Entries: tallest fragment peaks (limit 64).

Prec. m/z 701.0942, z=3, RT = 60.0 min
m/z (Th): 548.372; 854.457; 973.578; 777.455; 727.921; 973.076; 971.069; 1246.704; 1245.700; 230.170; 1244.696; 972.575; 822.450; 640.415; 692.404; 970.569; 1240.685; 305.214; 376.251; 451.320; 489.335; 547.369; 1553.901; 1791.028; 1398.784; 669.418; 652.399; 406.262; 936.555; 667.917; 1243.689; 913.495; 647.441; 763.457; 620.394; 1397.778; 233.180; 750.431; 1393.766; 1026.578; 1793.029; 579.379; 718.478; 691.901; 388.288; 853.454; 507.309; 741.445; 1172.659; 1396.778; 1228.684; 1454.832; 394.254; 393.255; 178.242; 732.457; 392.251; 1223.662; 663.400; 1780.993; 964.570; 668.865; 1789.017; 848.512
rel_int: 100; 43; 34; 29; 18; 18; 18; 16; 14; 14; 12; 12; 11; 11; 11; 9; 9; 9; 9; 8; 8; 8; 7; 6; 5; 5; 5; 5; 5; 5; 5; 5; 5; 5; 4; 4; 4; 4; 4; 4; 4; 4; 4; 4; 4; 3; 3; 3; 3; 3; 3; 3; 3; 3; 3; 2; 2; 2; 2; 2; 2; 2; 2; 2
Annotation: 451.320 y1 +K[TMTpro], 548.372 y2 +P, 647.441 y3 +V, 718.478 y4 +A, 640.415 y6^2 +K[TMTpro]E, 741.445 y8^2 +SD, 848.512 y10^2 +TI, 406.262 b1 +[TMTpro]-T, 507.309 b2 +T, 620.394 b3 +I, 822.450 b5 +SD, 692.404 b7^2 +K[TMTpro]E, 1454.832 b8 +A, 727.921 b8^2, 1553.901 b9 +V, 777.455 b9^2, 732.457 internal K[TMTpro]EAV, 305.214 intact tag
Top hit: [TMTpro]-TTISDK[TMTpro]EAVPK[TMTpro], secure, 99%
Elemental formula: C75[13C]21H164N16[15N]6O28 | Calculated monoisotopic mass: 2100.2612 Da | Explained intensity: 41% | Cleavages seen: 8 of 10 | From protein: Microtubule-associated protein 2 (MAP2, P11137) | Residues: 448-458 | Protein's organism: Homo sapiens | Order taken from the database: S4-D5, K6-E7

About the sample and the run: The material is from Homo sapiens. Conditions of this sample: strain: GSC456; material: glioblastoma stem cells; health: glioblastoma; fraction: 04. Cleaved with trypsin. Peptides were fragmented with HCD and the spectra were recorded on Orbitrap Fusion Lumos.